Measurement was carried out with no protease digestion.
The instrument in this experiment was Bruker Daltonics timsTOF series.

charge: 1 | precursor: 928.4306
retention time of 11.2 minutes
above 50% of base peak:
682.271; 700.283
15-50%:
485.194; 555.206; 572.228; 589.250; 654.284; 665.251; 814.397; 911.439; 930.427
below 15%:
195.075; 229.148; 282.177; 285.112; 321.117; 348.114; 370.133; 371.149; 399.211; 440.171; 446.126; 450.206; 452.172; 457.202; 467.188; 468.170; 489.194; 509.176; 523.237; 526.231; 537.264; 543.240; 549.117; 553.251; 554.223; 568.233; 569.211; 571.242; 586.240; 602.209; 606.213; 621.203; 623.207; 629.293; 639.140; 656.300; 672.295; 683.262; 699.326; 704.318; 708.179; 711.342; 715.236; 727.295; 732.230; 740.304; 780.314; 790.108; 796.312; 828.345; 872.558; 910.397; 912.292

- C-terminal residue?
  L/I (leucine or isoleucine).

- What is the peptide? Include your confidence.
  NPSGESQPL
Conf.: confident

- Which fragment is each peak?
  [(229.148, "y2 +PL"), (814.397, "y8"), (485.194, "b5"), (572.228, "b6 +S"), (700.283, "b7 +Q"), (699.326, "y7-H2O"), (467.188, "b5-H2O"), (468.170, "b5-NH3"), (554.223, "b6-H2O"), (555.206, "b6-NH3"), (682.271, "b7-H2O"), (683.262, "b7-NH3"), (780.314, "b8-NH3"), (457.202, "a5"), (672.295, "a7"), (910.397, "parent-H2O"), (371.149, "internal PSGE"), (586.240, "internal PSGESQ")]